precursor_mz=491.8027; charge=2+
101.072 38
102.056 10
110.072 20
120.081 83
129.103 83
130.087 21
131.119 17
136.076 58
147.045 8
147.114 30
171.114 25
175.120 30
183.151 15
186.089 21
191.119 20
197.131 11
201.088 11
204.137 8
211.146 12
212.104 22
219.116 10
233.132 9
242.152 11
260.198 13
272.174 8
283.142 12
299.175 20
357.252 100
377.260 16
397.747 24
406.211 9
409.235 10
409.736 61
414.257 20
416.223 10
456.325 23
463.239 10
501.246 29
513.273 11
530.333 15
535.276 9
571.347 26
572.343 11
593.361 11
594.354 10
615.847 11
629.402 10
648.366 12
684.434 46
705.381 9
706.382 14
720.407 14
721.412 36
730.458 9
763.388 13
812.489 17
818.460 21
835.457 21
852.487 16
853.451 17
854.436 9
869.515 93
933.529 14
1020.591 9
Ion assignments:
y1: 147.114
y2: 260.198
y3: 357.252
y4: 456.325
y5: 571.347
y6: 684.434
y7: 812.489
y8: 869.515
b2: 171.114
b3: 299.175
y1-H2O: 129.103
y1-NH3: 130.087
y7-H2O^2: 397.747
y8-NH3: 852.487
b7-NH3: 706.382
Q immonium: 101.072
Possible sequences:
1. IGQIDVPLK (confidence 0.99)
Modified residues: none | Molecular formula: C45H79N11O13 | Cleavages seen: 8 of 8 | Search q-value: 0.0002 | Protein: DNA-directed DNA polymerase (DEACI_2081, A0A8S0WNM9) | Taxon: Acididesulfobacillus acetoxydans | Precursor neutral mass: 981.591 Da | Stretches of unproven order: none

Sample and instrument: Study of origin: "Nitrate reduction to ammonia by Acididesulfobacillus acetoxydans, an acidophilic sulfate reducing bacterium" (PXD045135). Material from Acididesulfobacillus acetoxydans was analysed. The sample: strain: DSM 29876; material: cells; medium: anoxic basal medium with glycerol and yeast extract; time: mid-exponential phase; treatment: nitrate as electron acceptor (20 mM nitrate). The digest was prepared with trypsin. Note that the data were acquired on Orbitrap Exploris 480 with HCD fragmentation.